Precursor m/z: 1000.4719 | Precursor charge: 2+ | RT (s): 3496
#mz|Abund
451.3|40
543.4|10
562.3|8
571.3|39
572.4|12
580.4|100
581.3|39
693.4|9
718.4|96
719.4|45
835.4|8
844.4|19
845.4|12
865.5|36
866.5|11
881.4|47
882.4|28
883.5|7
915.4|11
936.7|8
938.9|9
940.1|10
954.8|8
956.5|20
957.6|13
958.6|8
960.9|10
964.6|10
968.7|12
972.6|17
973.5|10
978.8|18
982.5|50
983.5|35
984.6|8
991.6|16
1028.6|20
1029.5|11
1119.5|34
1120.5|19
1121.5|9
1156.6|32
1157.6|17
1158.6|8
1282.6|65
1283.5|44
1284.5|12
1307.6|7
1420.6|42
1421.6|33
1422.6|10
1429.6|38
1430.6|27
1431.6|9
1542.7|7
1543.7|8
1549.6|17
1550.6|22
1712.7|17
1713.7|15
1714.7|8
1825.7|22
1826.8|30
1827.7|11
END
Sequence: RDWLFYFQC(triox)IEYIR
Assignment confidence: 90%
Calculated monoisotopic mass: 1998.9298 Da
Error: -0.3 ppm
Bond coverage: 11 of 13
Order not fixed by the main ion series: R1-W3
Fragment ions:
  451.3 y3
  562.3 y4-H2O
  571.3 b4
  572.4 b4+i
  580.4 y4
  581.3 y4+i
  693.4 y5
  718.4 b5
  719.4 b5+i
  844.4 y6
  845.4 y6+i
  881.4 b6
  882.4 b6+i
  972.6 y7
  973.5 y7+i
  991.6 precursor-H2O(2+)
  1028.6 b7
  1029.5 b7+i
  1119.5 y8
  1120.5 y8+i
  1156.6 b8
  1157.6 b8+i
  1282.6 y9
  1283.5 y9+i
  1307.6 b9
  1420.6 b10
  1421.6 b10+i
  1429.6 y10
  1430.6 y10+i
  1542.7 y11
  1543.7 y11+i
  1549.6 b11
  1712.7 b12
  1713.7 b12+i
  1825.7 b13
  1826.8 y13-NH3
  1827.7 y13-NH3+i

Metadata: The sample: run type: standard; material: synthetic tryptic peptide pool. Note that the data were acquired on Orbitrap Fusion ETD with CID fragmentation. Fragment masses are of low resolution, good to about 0.5 m/z. The peptides are synthetic standards.